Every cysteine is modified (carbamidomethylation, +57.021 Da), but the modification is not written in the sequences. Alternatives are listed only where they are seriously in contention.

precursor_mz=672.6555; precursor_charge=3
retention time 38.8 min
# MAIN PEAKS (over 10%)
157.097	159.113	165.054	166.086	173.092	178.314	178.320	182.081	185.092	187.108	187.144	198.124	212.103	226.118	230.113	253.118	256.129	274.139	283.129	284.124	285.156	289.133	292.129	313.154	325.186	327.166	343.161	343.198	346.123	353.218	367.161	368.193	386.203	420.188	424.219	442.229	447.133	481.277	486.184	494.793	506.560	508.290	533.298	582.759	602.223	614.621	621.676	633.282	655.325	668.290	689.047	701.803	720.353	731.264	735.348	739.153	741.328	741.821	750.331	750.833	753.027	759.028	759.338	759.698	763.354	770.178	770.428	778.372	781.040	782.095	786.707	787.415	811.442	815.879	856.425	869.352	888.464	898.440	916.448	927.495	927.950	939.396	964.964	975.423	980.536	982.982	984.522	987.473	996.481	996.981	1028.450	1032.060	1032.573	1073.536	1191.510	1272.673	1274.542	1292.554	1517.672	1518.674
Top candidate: GVQTLPQTCDEPKAHTSF (99%)
PTMs: only the fixed ones | Chemical formula: C86H134N24O30S | Theoretical neutral mass: 2014.9418 Da | Precursor error: +1.4 ppm | Cleavages seen: 10 of 17 | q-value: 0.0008 | Protein: Alpha-2-macroglobulin (A2M, P01023) | Measured neutral mass: 2014.945 Da
Interpreted peaks: 157.097: b2, 166.086: y1, 253.118: y2, 285.156: b3, 325.186: QTL-18 internal, 327.166: PQT internal, 343.198: QTL internal, 368.193: b4-18, 386.203: b4, 481.277: b5-18, 602.223: PQTCD internal, 701.803: y12-18(2+), 731.264: PQTCDE internal, 750.331: y13-18(2+), 750.833: y13-18(2+) M+1, 759.338: y13(2+), 787.415: y7, 815.879: y14(2+), 898.440: y8-18, 916.448: y8, 1191.510: y10, 1274.542: y11-18, 1292.554: y11, 1517.672: y13, 1518.674: y13 M+1

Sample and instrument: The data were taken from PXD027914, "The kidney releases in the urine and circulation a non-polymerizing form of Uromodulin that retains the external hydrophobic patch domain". The sample was taken from Homo sapiens. Sample details: method: Orbitrap Fusion Lumos, chymotrypsin digest, EThcD. Digested with chymotrypsin. Peptide fragmentation: HCD.